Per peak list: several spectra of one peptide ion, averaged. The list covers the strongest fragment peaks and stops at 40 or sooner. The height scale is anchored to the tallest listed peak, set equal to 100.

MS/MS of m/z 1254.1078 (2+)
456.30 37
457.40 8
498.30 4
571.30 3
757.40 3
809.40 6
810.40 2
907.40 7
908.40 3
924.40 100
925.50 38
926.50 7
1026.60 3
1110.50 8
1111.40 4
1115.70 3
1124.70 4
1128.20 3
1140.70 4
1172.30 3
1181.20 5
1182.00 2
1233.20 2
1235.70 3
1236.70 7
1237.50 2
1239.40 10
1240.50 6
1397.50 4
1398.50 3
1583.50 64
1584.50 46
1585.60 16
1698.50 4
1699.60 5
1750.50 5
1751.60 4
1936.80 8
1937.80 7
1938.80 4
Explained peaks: 456.30 is y4; 571.30 is y5; 757.40 is y7; 1397.50 is y12; 1583.50 is y14; 1698.50 is y15; 1140.70 is y20^2; 498.30 is b4; 809.40 is b7; 924.40 is b8; 1110.50 is b10; 1239.40 is b11; 1750.50 is b15; 1936.80 is b17; 907.40 is b8-17; 457.40 is y4 13C; 810.40 is b7 13C; 908.40 is b8-17 13C; 925.50 is b8 13C; 1111.40 is b10 13C; 1240.50 is b11 13C; 1398.50 is y12 13C; 1584.50 is y14 13C; 1699.60 is y15 13C; 1751.60 is b15 13C; 1937.80 is b17 13C
Candidate sequences:
* LNRNPTIDGEESTC(+57.02)YSVDPVLK [very high, 99%]
Molecular formula: C106H171N29O39S
Bond coverage: 9 of 21
Source protein: Vitellogenin-1 (VTG1, P87498)
Order not shown by the fragments: L1-N2, R3-N4, P5-I7, G9-E10, S12-Y15, S16-V17, P19-K22

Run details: The sample originates from Gallus gallus. Fragmentation used: CID. Fragments were measured at unit resolution, so match them within 0.5 m/z.